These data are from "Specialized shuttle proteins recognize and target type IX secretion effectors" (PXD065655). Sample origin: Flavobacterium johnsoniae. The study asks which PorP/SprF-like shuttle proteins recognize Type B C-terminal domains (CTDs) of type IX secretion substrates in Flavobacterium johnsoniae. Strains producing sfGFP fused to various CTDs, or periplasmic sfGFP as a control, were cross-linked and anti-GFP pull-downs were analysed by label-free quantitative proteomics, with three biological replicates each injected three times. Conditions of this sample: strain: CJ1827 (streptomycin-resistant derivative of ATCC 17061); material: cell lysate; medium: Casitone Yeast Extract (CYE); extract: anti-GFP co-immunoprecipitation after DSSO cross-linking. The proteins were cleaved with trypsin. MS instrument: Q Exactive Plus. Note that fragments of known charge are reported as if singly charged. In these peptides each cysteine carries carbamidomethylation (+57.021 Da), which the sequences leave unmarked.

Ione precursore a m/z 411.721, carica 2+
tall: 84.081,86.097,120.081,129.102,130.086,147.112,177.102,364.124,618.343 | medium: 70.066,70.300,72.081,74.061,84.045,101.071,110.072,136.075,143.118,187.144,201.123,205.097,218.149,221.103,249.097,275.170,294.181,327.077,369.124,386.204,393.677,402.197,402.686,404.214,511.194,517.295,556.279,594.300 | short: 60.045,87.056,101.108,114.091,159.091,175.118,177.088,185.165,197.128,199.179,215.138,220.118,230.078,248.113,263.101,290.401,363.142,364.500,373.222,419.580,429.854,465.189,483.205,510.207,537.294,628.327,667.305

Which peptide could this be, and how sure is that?
GFTLEGAK, 99%

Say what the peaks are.
m/z 74.061: immonium T
m/z 84.045: immonium E-18
m/z 84.081: immonium K-17
m/z 86.097: immonium L/I
m/z 101.108: immonium K
m/z 120.081: immonium F
m/z 129.102: y1-18
m/z 130.086: y1-17
m/z 147.112: y1
m/z 177.102: a2
m/z 187.144: int TL-28
m/z 197.128: int TL-18
m/z 201.123: y2-17
m/z 205.097: b2
m/z 215.138: int TL
m/z 218.149: y2
m/z 275.170: y3
m/z 386.204: y4-18
m/z 404.214: y4
m/z 517.295: y5
m/z 618.343: y6

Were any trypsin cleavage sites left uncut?
The peptide contains none.

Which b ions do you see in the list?
b2.